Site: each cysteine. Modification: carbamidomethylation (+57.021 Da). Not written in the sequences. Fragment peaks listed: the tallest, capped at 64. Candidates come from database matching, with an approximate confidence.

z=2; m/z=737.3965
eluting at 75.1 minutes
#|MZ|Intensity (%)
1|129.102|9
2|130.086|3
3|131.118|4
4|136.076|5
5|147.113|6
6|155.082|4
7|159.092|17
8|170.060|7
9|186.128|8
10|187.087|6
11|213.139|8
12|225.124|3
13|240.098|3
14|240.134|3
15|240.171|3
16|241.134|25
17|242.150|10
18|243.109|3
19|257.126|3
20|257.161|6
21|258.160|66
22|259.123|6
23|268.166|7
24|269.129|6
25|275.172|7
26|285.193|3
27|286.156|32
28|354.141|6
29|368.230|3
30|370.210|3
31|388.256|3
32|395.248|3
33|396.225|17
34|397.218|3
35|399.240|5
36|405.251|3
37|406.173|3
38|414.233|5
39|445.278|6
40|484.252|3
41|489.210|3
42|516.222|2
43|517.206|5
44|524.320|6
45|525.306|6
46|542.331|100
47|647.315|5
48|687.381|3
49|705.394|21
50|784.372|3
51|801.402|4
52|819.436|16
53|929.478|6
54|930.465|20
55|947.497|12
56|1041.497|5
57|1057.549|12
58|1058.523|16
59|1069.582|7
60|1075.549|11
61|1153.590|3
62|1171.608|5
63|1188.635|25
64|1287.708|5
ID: WVLQQNYPGLQK (near certain, 99%)
Theoretical neutral mass: 1472.7776 Da
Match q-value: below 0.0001
Precursor neutral mass: 1472.778 Da
Order not shown by the fragments: none
Assignments: 147.113 (y1+), 275.172 (y2+), 388.256 (y3+), 445.278 (y4+), 542.331 (y5+), 705.394 (y6+), 819.436 (y7+), 947.497 (y8+), 1075.549 (y9+), 1188.635 (y10+), 1287.708 (y11+), 286.156 (b2+), 399.240 (b3+), 129.102 (y1-H2O+), 130.086 (y1-NH3+), 257.161 (y2-H2O+), 525.306 (y5-NH3+), 930.465 (y8-NH3+), 1058.523 (y9-NH3+), 1171.608 (y10-NH3+), 258.160 (a2+), 155.082 (int PG), 242.150 (int LQ), 243.109 (int QN), 257.126 (int QQ), 268.166 (int PGL), 370.210 (int LQQ), 396.225 (int PGLQ), 406.173 (int QNY), 484.252 (int LQQN), 136.076 (imm. Y), 159.092 (imm. W)

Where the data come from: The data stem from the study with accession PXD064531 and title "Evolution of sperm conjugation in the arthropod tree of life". Sample conditions: organism: Cuerna striata; material: spermatostyles (pooled from several males); extract: SDS-PAGE gel slice, in-gel tryptic digest; fraction: gel slice 4. Protein cleavage by trypsin. Instrument for these spectra: Orbitrap Fusion Lumos.